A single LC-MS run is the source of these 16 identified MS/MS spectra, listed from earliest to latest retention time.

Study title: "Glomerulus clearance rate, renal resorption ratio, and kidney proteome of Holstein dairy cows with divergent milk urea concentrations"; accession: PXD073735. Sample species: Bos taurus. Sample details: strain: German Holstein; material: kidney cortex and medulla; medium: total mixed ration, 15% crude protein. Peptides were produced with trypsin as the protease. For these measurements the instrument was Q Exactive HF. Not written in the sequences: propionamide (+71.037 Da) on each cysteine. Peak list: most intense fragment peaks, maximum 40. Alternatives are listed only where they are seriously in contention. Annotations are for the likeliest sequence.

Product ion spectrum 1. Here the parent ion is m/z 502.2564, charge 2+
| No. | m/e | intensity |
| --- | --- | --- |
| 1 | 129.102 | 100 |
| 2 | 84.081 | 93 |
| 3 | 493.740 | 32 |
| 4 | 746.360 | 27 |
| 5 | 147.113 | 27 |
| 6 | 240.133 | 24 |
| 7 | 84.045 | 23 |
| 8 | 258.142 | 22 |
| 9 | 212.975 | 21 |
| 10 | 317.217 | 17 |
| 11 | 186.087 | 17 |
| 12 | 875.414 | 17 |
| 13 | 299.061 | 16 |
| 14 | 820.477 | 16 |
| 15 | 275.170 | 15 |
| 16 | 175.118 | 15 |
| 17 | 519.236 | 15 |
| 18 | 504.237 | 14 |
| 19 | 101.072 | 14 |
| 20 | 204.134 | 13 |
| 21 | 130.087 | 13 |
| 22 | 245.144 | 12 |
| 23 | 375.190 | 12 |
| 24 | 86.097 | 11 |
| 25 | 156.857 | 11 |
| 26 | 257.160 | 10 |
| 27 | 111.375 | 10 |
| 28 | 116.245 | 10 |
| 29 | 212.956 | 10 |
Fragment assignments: 129.10: y1-H2O | 84.08: Imm-K-NH3 | 493.74: p-NH3++ | 746.36: y6 | 147.11: y1 | 240.13: b2-H2O | 84.05: Imm-E-H2O | 258.14: b2 | 875.41: y7 | 275.17: y2 | 519.24: y4 | 101.07: Imm-Q | 130.09: y1-NH3 | 257.16: y2-H2O
Best candidate: KEVQDEQK (firm)
Theoretical neutral mass: 1002.4982 Da

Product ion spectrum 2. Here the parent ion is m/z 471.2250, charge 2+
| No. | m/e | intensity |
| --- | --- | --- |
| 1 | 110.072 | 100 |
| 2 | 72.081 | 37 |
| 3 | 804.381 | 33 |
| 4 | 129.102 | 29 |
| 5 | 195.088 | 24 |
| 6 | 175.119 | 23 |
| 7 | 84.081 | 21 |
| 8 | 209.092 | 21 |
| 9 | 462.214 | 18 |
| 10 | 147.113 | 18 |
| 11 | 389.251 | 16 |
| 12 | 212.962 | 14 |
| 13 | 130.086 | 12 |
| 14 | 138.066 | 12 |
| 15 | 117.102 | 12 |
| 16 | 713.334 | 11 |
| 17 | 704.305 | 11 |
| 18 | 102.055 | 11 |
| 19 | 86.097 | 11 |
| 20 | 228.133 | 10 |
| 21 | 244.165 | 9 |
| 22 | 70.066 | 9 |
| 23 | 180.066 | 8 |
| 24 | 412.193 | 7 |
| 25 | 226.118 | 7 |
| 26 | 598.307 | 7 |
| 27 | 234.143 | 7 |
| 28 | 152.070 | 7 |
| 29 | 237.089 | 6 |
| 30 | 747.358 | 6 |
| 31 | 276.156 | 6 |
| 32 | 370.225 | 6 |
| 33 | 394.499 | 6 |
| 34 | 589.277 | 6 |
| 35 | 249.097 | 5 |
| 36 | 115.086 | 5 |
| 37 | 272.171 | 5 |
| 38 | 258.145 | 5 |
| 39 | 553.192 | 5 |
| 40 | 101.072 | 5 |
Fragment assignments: 110.07: Imm-H | 804.38: y7 | 195.09: b2 | 175.12: y1 | 462.21: p-H2O++ | 389.25: y3 | 102.06: Imm-E | 86.10: Imm-L/I | 747.36: y6 | 553.19: b5
Best candidate: HGNEDTIR (good)
Theoretical neutral mass: 940.4363 Da

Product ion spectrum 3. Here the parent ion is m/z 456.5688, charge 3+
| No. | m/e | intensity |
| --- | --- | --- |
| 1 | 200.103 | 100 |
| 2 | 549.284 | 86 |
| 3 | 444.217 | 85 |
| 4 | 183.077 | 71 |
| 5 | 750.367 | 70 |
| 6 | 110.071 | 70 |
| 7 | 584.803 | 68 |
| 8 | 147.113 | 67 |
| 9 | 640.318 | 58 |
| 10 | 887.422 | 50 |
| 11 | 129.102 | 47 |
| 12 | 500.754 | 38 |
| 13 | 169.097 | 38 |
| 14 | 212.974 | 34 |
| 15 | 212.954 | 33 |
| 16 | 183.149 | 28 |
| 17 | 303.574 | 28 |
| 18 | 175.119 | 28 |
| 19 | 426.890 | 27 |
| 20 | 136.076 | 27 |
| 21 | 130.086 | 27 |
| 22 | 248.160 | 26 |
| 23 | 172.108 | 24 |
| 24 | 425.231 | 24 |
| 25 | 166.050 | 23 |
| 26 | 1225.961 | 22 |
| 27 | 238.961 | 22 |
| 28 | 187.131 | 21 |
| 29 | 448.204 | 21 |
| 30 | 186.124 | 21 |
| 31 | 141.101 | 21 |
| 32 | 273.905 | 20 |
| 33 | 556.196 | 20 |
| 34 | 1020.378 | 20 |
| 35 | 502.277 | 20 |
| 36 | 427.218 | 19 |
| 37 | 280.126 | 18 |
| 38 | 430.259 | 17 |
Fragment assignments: 200.10: b2 | 549.28: y10++ | 444.22: y8++ | 183.08: b2-NH3 | 750.37: y7 | 110.07: Imm-H | 584.80: y11++ | 147.11: y1 | 640.32: y12-NH3++ | 887.42: y8 | 129.10: y1-H2O | 500.75: y9++ | 169.10: AP internal | 130.09: y1-NH3 | 248.16: y2 | 172.11: a2 | 141.10: AP-CO internal
Best candidate: AQAPIHGQESTTK (firm)
Theoretical neutral mass: 1366.6841 Da

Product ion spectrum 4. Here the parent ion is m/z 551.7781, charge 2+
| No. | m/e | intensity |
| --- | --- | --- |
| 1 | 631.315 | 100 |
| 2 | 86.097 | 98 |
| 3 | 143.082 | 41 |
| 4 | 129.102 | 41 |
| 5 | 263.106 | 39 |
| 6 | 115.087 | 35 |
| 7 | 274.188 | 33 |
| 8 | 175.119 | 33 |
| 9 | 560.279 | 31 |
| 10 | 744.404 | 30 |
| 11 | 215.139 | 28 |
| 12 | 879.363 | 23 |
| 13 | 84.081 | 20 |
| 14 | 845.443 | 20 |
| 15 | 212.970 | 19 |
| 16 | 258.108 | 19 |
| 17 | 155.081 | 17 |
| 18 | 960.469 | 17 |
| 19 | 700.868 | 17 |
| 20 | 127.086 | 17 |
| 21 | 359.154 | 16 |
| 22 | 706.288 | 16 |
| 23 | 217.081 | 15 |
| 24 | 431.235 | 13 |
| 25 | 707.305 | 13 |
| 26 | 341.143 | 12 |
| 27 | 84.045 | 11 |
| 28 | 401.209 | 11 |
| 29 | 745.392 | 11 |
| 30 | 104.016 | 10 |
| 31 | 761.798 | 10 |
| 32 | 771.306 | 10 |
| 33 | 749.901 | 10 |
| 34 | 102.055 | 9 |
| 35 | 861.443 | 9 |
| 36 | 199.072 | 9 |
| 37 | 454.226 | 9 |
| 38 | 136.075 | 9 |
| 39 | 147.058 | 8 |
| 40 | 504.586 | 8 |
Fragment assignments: 631.32: y5 | 86.10: Imm-L/I | 143.08: b2 | 115.09: a2 | 175.12: y1 | 560.28: y4 | 744.40: y6 | 215.14: TL internal | 845.44: y7 | 258.11: b3 | 960.47: y8 | 359.15: b4 | 217.08: DT internal | 431.24: y3 | 341.14: b4-H2O | 84.05: Imm-E-H2O | 102.06: Imm-E | 199.07: DT-H2O internal | 454.23: b5-H2O
Best candidate: AADTLAEQQR (firm)
Theoretical neutral mass: 1101.5415 Da

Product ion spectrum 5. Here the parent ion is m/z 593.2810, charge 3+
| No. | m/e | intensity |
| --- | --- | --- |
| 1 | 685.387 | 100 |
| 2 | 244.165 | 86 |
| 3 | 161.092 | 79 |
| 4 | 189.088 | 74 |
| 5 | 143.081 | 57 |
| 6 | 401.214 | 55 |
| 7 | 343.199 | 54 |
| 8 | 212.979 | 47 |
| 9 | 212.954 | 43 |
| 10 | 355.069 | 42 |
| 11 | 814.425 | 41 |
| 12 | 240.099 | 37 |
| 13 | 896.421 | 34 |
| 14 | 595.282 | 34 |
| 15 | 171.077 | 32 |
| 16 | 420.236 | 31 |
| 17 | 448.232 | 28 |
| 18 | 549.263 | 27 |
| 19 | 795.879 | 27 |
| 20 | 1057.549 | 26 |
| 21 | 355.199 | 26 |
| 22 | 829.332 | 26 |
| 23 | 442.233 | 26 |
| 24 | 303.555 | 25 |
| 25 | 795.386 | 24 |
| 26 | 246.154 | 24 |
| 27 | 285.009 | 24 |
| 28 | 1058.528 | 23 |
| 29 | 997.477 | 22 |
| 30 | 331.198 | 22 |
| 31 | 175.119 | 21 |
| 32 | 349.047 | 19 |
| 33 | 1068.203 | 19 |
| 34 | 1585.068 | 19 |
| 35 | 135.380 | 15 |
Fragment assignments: 685.39: y6 | 244.17: y2 | 161.09: a2 | 189.09: b2 | 143.08: AA internal | 343.20: y6++ | 814.43: y7 | 171.08: b2-H2O | 1057.55: y10 | 355.20: y3-H2O | 442.23: EPSK internal | 795.39: y16++
Best candidate: STGDM[Oxidation]AAAGSVEPSKEPK (good)
Theoretical neutral mass: 1776.8200 Da

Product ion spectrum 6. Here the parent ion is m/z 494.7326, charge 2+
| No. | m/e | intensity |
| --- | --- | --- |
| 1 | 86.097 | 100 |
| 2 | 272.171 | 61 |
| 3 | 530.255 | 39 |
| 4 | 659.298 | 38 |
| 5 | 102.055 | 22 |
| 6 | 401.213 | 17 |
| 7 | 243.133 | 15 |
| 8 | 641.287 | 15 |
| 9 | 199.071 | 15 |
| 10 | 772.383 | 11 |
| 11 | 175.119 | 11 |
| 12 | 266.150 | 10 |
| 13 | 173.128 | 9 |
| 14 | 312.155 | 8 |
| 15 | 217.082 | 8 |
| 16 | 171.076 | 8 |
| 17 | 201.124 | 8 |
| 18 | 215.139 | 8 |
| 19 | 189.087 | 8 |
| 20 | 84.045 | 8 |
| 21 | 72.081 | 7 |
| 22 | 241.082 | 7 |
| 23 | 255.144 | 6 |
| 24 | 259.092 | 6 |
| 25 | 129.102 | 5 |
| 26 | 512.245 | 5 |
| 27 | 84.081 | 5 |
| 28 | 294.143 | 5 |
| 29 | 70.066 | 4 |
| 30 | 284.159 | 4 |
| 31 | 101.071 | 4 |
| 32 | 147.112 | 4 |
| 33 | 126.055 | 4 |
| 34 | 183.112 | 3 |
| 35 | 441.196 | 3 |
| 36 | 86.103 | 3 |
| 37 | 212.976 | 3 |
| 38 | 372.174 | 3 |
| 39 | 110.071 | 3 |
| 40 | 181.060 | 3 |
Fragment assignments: 86.10: Imm-L/I | 272.17: y2 | 530.26: y4 | 659.30: y5 | 102.06: a1 | 401.21: y3 | 243.13: LE internal | 641.29: y5-H2O | 199.07: b2-H2O | 772.38: y6 | 175.12: y1 | 173.13: SL-CO internal | 312.16: b3-H2O | 217.08: b2 | 201.12: SL internal | 215.14: LE-CO internal | 189.09: a2 | 84.05: Imm-E-H2O | 241.08: EE-H2O internal | 255.14: y2-NH3 | 259.09: EE internal | 512.25: y4-H2O | 70.07: Imm-P | 183.11: SL-H2O internal | 441.20: b4-H2O | 372.17: LEE internal
Best candidate: ESLEEEPR (firm)
Theoretical neutral mass: 987.4509 Da

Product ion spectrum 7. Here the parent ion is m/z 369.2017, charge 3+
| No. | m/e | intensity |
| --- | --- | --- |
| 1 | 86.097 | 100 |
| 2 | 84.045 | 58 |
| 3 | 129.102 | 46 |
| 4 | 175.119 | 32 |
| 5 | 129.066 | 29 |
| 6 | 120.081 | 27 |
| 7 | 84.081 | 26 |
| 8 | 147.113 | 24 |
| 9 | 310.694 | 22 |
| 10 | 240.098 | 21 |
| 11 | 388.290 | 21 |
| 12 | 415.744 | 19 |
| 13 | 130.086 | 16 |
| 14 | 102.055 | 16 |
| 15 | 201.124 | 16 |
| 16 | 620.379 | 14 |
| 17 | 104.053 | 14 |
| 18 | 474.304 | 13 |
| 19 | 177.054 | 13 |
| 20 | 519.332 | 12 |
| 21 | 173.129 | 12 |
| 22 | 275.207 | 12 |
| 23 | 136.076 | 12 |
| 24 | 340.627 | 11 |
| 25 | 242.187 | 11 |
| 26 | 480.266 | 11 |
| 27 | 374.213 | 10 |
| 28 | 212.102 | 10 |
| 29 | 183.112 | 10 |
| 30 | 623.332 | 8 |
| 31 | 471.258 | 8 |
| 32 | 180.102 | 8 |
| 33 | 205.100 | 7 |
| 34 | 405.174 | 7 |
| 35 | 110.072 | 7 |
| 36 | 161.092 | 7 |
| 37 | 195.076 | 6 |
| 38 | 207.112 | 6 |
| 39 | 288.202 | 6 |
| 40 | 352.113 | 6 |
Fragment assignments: 86.10: Imm-L/I | 84.05: Imm-E-H2O | 129.10: y1-H2O | 84.08: Imm-K-NH3 | 147.11: y1 | 310.69: y5++ | 240.10: b2-H2O | 388.29: y3 | 415.74: y7-H2O++ | 130.09: y1-NH3 | 102.06: a1 | 201.12: VT internal | 620.38: y5 | 104.05: Imm-M | 519.33: y4 | 173.13: VT-CO internal | 275.21: y2 | 242.19: LK internal | 480.27: y8-NH3++ | 183.11: VT-H2O internal
Best candidate: EQEVTMLKK (firm)
Theoretical neutral mass: 1104.5849 Da

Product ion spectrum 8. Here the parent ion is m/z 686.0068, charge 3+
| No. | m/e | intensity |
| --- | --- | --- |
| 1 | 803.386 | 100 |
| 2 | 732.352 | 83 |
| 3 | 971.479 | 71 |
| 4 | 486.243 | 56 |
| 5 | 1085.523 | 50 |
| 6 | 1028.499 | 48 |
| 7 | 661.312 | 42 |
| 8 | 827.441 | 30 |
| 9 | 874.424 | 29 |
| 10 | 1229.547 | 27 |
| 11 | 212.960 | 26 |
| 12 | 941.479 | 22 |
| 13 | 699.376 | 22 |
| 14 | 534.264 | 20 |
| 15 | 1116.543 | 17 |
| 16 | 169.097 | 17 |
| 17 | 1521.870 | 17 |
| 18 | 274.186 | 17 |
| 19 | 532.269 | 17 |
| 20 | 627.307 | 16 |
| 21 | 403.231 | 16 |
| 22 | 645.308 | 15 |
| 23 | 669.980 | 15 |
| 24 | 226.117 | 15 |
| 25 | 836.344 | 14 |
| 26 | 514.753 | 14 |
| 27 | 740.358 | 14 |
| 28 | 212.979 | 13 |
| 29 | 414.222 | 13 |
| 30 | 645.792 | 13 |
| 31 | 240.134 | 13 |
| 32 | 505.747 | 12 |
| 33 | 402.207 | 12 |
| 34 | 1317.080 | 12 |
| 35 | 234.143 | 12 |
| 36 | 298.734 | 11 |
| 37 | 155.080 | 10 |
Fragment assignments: 803.39: y7 | 732.35: y6 | 971.48: y9 | 486.24: y9++ | 1085.52: b12 | 1028.50: b11 | 661.31: y5 | 827.44: b8 | 874.42: y8 | 941.48: b10 | 699.38: b7 | 534.26: b12-H2O++ | 169.10: PA internal | 274.19: y2 | 532.27: y4 | 627.31: b14++ | 403.23: y3 | 226.12: GPA internal | 514.75: b11++ | 414.22: b8++ | 240.13: PAA internal | 505.75: b11-H2O++ | 402.21: b4 | 155.08: GP internal
Best candidate: TGSRPSIQGGSGPAAAEEEVR (firm)
Theoretical neutral mass: 2054.9981 Da

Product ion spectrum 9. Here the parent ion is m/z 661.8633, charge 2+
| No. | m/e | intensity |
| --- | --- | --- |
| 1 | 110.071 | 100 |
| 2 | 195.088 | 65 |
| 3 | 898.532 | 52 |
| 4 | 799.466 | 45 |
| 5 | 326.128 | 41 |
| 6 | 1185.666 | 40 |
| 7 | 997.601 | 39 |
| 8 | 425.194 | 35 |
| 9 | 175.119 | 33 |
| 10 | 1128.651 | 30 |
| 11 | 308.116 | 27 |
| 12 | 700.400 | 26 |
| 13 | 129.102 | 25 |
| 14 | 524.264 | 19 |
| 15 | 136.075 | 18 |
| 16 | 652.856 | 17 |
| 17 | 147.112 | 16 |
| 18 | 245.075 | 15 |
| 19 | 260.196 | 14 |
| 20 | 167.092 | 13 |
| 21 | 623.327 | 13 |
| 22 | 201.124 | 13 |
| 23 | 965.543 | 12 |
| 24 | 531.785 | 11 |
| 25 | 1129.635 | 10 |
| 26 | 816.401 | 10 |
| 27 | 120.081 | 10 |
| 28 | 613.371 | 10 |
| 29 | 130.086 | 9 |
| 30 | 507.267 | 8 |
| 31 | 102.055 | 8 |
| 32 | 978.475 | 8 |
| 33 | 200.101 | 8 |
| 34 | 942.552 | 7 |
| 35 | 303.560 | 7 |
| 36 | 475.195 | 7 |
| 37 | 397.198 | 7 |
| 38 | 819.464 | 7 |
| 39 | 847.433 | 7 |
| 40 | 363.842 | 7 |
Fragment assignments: 110.07: Imm-H | 195.09: b2 | 898.53: y8 | 799.47: y7 | 326.13: b3 | 1185.67: y11 | 997.60: y9 | 425.19: b4 | 175.12: y1 | 1128.65: y10 | 308.12: b3-H2O | 700.40: y6 | 524.26: b5 | 652.86: p-H2O++ | 167.09: a2 | 623.33: b6 | 613.37: y5 | 102.06: Imm-E | 397.20: a4
Best candidate: HGMVVVSPVLER (firm)
Theoretical neutral mass: 1321.7176 Da

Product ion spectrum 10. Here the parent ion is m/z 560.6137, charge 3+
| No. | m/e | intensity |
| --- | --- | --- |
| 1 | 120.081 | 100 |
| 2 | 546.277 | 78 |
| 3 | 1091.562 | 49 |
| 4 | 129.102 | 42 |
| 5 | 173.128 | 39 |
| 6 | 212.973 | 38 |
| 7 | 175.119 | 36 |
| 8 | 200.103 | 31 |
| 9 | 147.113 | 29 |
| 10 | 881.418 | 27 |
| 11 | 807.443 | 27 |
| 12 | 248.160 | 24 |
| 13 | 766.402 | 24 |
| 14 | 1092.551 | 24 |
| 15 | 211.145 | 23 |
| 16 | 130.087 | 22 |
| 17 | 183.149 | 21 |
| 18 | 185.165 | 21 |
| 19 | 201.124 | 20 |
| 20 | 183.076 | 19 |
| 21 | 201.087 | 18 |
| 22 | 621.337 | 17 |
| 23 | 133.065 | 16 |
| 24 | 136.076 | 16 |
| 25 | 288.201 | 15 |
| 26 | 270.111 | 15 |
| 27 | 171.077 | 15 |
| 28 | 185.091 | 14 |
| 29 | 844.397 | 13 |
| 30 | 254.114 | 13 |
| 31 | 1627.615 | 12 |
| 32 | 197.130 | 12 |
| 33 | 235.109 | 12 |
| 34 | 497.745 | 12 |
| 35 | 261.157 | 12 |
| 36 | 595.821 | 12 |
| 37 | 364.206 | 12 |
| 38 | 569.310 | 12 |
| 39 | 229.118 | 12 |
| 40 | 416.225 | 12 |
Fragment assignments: 120.08: Imm-F | 546.28: y9++ | 1091.56: y9 | 129.10: y1-H2O | 173.13: TV-CO internal | 147.11: y1 | 881.42: y7 | 248.16: y2 | 211.15: PL internal | 130.09: y1-NH3 | 183.15: PL-CO internal | 201.12: TV internal | 183.08: b2-H2O | 201.09: b2 | 136.08: Imm-Y | 270.11: b3-H2O | 197.13: VP internal | 497.75: y8++ | 595.82: y10++
Best candidate: [Acetyl]-ASSTTVPLGFHYETK (firm)
Theoretical neutral mass: 1678.8203 Da

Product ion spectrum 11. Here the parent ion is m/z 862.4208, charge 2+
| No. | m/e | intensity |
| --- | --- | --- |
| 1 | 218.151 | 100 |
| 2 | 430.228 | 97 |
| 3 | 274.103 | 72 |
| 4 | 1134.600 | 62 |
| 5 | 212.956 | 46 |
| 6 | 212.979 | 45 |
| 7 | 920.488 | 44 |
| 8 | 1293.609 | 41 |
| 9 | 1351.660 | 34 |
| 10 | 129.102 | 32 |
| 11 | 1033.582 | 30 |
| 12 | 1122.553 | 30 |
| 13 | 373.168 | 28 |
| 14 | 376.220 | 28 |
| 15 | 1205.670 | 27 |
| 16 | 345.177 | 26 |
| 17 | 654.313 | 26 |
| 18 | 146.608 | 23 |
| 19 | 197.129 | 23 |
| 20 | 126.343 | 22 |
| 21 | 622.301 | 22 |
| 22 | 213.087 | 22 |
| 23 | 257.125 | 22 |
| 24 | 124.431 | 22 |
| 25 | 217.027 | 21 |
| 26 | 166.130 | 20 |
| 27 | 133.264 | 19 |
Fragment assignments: 218.15: y2 | 1134.60: y11 | 920.49: y9 | 129.10: y1-H2O | 1033.58: y10 | 376.22: y4 | 1205.67: y12 | 257.13: GGAA internal
Best candidate: ADM[Oxidation]GGAATICSAIVSAAK (good)
Theoretical neutral mass: 1722.8281 Da

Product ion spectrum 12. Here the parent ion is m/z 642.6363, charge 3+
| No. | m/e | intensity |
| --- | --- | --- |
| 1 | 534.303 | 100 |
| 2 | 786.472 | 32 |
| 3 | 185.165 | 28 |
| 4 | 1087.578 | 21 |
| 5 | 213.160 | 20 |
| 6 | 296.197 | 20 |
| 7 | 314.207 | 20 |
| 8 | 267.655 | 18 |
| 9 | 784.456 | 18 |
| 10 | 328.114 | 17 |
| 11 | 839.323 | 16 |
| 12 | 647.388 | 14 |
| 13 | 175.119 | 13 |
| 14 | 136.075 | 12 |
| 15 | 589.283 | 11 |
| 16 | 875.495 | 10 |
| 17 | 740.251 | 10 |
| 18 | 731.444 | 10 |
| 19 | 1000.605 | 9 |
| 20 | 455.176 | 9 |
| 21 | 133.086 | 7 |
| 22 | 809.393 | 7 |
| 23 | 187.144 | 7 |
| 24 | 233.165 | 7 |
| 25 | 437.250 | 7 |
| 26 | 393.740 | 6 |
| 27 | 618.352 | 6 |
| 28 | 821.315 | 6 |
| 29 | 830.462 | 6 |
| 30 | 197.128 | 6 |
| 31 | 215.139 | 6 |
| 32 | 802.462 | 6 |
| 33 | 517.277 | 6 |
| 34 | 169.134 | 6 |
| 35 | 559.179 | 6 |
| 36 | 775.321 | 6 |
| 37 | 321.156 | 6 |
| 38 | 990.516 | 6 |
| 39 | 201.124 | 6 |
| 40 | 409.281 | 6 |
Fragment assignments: 534.30: y4 | 1087.58: y9 | 267.66: y4++ | 328.11: PDD internal | 839.32: b8 | 647.39: y5 | 175.12: y1 | 136.08: Imm-Y | 875.50: y7 | 740.25: b7 | 437.25: y3 | 821.32: b8-H2O | 197.13: VP internal | 517.28: y4-NH3 | 169.13: VP-CO internal | 559.18: b6-H2O | 775.32: b8-CH4SO | 321.16: y2-NH3 | 990.52: y8
Best candidate: DGEGAM[Oxidation]YVPDDLLPVYR (firm)
Theoretical neutral mass: 1924.8877 Da

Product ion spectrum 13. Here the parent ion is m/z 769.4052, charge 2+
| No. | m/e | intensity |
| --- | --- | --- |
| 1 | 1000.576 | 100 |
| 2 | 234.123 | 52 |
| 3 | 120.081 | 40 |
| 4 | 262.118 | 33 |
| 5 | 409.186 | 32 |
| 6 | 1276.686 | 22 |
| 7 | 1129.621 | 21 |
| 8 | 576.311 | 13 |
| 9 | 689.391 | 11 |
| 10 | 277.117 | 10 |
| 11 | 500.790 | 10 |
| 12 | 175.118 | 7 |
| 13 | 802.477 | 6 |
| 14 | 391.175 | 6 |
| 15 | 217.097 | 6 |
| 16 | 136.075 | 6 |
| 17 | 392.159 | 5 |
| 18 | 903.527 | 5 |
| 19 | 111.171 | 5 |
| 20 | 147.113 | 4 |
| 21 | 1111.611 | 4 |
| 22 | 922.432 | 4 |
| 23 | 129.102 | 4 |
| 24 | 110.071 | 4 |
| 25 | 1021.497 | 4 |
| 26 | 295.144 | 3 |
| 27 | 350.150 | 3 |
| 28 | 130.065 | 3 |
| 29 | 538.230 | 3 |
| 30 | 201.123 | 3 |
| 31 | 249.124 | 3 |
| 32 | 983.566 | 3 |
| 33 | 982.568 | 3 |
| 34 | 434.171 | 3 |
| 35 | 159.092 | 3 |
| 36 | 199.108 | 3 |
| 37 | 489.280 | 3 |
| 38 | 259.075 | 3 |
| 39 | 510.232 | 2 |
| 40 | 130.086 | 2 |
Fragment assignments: 1000.58: y9 | 234.12: a2 | 120.08: Imm-F | 262.12: b2 | 409.19: b3 | 1276.69: y11 | 1129.62: y10 | 576.31: y5 | 689.39: y6 | 277.12: FE internal | 500.79: y9++ | 175.12: y1 | 802.48: y7 | 391.18: b3-H2O | 392.16: b3-NH3 | 903.53: y8 | 1111.61: y10-H2O | 295.14: FF internal | 538.23: b4 | 201.12: LS internal | 249.12: FE-CO internal | 983.57: y9-H2O isotope | 982.57: y9-H2O | 199.11: PT internal | 489.28: y4 | 510.23: a4
Best candidate: NFFEPTLLSNVTR (firm)
Theoretical neutral mass: 1536.7936 Da

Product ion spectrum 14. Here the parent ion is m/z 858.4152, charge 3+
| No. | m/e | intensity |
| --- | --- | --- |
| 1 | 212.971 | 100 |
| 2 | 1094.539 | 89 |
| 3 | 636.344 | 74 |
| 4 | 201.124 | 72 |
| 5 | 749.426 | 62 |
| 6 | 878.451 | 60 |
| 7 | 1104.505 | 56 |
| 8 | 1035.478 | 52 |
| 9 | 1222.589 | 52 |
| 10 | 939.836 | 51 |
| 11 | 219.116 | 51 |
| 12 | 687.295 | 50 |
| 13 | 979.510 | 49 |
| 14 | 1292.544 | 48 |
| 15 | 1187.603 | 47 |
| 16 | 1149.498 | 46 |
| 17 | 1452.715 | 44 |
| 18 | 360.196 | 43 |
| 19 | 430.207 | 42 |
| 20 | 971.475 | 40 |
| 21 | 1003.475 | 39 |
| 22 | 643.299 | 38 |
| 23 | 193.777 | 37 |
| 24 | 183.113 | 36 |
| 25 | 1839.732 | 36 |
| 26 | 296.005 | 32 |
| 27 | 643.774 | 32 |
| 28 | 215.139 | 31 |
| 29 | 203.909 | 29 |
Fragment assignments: 1094.54: y9 | 636.34: y5 | 749.43: y6 | 1104.51: b10-NH3 | 1222.59: b11 | 219.12: a2 | 979.51: y8 | 1452.72: y12 | 360.20: b3 | 183.11: b2-CH4SO
Best candidate: M[Oxidation]VIWGANAYVTEQDTEIYQGIR (good)
Theoretical neutral mass: 2572.2268 Da

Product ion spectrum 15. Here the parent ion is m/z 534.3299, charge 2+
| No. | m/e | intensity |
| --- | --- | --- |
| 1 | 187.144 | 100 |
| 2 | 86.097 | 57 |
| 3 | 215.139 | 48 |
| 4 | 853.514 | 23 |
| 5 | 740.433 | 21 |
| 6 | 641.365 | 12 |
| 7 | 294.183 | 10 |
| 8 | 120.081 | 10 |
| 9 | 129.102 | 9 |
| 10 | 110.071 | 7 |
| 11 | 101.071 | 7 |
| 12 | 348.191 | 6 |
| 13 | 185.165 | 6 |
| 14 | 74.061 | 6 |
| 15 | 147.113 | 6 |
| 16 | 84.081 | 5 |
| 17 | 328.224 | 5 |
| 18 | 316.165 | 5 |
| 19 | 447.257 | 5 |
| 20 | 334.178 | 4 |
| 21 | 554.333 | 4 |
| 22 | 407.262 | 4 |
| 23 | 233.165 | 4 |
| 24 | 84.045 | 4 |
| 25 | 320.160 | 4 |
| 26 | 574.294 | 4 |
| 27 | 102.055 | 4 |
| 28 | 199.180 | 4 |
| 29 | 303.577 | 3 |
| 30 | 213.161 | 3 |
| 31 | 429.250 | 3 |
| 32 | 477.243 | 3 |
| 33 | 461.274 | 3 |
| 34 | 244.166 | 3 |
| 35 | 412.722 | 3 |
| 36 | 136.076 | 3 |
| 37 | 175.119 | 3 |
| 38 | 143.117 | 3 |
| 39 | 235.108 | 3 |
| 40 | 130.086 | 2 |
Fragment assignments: 187.14: a2 | 86.10: Imm-L/I | 215.14: b2 | 853.51: y7 | 740.43: y6 | 641.37: y5 | 294.18: y2 | 120.08: Imm-F | 129.10: y1-H2O | 348.19: SFL internal | 185.17: IV-CO internal | 74.06: a1 | 147.11: y1 | 84.08: Imm-K-NH3 | 328.22: b3 | 316.17: VSF-H2O internal | 447.26: IVSF internal | 334.18: VSF internal | 554.33: y4 | 407.26: y3 | 213.16: IV internal | 235.11: SF internal | 130.09: y1-NH3
Best candidate: TLIVSFLFK (firm)
Theoretical neutral mass: 1066.6427 Da

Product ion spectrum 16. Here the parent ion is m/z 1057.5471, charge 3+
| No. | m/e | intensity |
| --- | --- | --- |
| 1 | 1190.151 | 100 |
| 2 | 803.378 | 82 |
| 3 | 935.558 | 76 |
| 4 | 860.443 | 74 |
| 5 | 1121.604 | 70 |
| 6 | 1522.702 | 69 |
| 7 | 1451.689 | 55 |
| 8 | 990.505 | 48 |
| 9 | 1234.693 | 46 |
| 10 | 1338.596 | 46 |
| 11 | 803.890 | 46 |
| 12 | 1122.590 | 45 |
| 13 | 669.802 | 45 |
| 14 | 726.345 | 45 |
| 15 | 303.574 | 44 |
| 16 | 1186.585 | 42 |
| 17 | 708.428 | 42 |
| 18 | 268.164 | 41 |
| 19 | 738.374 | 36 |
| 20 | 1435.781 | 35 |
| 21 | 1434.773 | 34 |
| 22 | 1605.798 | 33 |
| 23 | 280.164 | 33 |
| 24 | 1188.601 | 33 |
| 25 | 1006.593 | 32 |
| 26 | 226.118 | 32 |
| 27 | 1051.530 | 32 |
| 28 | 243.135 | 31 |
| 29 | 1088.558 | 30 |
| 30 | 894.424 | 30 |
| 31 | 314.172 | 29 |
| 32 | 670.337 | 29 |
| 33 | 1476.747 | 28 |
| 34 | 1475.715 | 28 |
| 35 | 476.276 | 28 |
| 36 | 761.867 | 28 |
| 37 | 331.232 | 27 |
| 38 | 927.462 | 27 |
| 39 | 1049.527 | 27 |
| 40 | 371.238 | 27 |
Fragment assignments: 803.38: b14-H2O++ | 935.56: y9 | 1121.60: y11 | 1522.70: b13 | 1451.69: b12 | 1234.69: y12 | 1338.60: b11 | 803.89: b14-NH3++ | 669.80: b11++ | 726.35: b12++ | 708.43: y6 | 1435.78: y14 isotope | 1434.77: y14 | 1006.59: y10 | 1051.53: p-H2O+++ | 243.14: EL internal | 314.17: b3 | 761.87: b13++ | 331.23: y3
Best candidate: LAELMEQHQEELATIEALDAGAVYTLALK (good)
Theoretical neutral mass: 3169.6217 Da